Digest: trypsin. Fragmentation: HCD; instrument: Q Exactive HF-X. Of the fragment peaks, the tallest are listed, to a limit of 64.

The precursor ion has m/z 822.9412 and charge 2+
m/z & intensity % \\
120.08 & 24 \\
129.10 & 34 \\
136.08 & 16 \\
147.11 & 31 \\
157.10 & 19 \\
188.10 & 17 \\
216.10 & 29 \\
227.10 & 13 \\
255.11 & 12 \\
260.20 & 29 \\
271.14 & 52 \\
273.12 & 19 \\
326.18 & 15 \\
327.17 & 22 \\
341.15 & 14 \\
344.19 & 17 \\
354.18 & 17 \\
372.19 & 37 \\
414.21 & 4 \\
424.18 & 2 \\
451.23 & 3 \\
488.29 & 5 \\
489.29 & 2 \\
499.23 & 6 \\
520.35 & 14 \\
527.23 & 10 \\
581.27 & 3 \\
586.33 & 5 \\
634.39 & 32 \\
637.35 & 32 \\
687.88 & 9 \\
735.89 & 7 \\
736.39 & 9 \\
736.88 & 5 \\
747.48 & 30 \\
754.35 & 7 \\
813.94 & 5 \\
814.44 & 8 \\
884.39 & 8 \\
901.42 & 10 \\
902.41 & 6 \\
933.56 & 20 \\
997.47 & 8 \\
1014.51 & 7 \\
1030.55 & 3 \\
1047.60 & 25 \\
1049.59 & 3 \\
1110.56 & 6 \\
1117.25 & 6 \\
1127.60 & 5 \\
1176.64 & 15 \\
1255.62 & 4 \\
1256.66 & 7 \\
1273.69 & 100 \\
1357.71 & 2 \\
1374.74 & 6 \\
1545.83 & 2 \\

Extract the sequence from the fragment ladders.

Precursor: m/z 822.9412; charge: 2+; neutral mass: 1643.868 Da.

y ladder as read from the C-terminus, with water plus a proton (19.018) as the base:
y1 147.11: +128.09 = K
y2 260.20: +113.09 = L/I
y4 520.35: +260.15 = maybe F + L/I; order not shown
y5 634.39: +114.04 = N
y6 747.48: +113.09 = L/I
y7 933.56: +186.08 = W
y8 1047.60: +114.04 = N
y9 1176.64: +129.04 = E
y10 1273.69: +97.05 = P
y11 1374.74: +101.05 = T
Interval from the last y ion to the full peptide (MH+): 270.14 = maybe N + R; order not shown

b ladder from the N-terminus, baseline proton = 1.007:
b? 157.10: +156.09 = maybe R, or G + V; order not shown
b? 271.14: +114.04 = N
b? 372.19: +101.05 = T

Putting the steps together: <gap 156.09>NTPENWLN<gap 260.15>LK. This is not a full sequence. L = Leu or Ile.

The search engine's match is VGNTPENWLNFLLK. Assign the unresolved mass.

Gap 156.09 -> VG (156.090)
Gap 260.15 -> FL (260.152)
Its calculated mass is 1643.867 Da, and the precursor gives 1643.868.

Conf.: 0.99
Peak labels: 120.08 is imm. F; 129.10 is a2; 147.11 is y1; 157.10 is b2; 188.10 is internal NT-CO; 216.10 is internal NT; 227.10 is internal PE; 255.11 is internal GNT-H2O; 260.20 is y2; 271.14 is b3; 273.12 is internal GNT; 341.15 is internal PEN; 344.19 is a4; 354.18 is b4-H2O; 372.19 is b4; 414.21 is internal NWL; 451.23 is b5-H2O; 488.29 is internal LNFL; 520.35 is y4; 527.23 is internal PENW; 634.39 is y5; 637.35 is y10^2; 687.88 is y11^2; 735.89 is y12-H2O^2; 736.39 is y12-NH3^2; 747.48 is y6; 813.94 is precursor-H2O^2; 814.44 is precursor-NH3^2; 933.56 is y7; 1047.60 is y8; 1176.64 is y9; 1256.66 is y10-NH3; 1273.69 is y10; 1357.71 is y11-NH3; 1374.74 is y11